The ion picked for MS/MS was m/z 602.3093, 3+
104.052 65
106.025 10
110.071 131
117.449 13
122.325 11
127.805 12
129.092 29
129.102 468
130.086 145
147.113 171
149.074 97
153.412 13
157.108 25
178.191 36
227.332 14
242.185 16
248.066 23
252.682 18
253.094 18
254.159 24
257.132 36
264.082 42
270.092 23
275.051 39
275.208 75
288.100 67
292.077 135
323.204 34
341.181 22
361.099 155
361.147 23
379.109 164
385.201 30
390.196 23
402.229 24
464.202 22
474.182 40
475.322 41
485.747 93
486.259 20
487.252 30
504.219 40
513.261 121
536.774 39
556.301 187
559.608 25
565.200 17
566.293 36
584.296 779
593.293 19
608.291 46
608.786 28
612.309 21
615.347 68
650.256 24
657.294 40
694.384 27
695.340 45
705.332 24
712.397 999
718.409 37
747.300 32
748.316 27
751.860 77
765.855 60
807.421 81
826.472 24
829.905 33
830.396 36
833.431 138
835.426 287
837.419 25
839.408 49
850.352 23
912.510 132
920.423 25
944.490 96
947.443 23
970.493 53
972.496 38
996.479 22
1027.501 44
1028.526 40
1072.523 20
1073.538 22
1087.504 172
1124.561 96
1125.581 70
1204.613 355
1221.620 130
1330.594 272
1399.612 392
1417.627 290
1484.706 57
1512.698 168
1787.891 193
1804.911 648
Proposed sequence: RPMQAPPGHDQDSLKK
Confidence in the match: firm, 99%
Theoretical neutral mass: 1803.9050 Da
Precursor mass error: +0.6 ppm
Explained intensity: 63%
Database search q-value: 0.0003
Measured neutral mass: 1803.906 Da
Order taken from the database: R1-P2
Interpreted peaks: 584.296 -> b5 | 1804.911 -> precursor | 129.102 -> y1-H2O | 1399.612 -> b13-H2O | 1204.613 -> y11-NH3 | 1417.627 -> b13 | 835.426 -> b8 | 1330.594 -> b12 | 556.301 -> a5 | 1087.504 -> b10 | 147.113 -> y1 | 1512.698 -> b14-H2O | 130.086 -> y1-NH3 | 833.431 -> y7 | 110.071 -> Imm-H | 1221.620 -> y11 | 513.261 -> b4 | 1124.561 -> y10 | 944.490 -> a9 | 485.747 -> y8++ | 275.208 -> y2 | 104.052 -> Imm-M | 765.855 -> b14++ | 970.493 -> y8 | 608.291 -> b11++ | 1027.501 -> y9 | 475.322 -> y4 | 657.294 -> b12-NH3++ | 504.219 -> internal-PPGHD | 972.496 -> b9 | 718.409 -> y6 | 566.293 -> b5-H2O | 257.132 -> b4++ | 829.905 -> b15++ | 385.201 -> b3 | 650.256 -> internal-PGHDQD | 254.159 -> b2 | 341.181 -> b6++ | 253.094 -> internal-HD | 242.185 -> internal-LK

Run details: Sample details: material: cells. Cleaved with trypsin. The measurements were made on Orbitrap Fusion Lumos.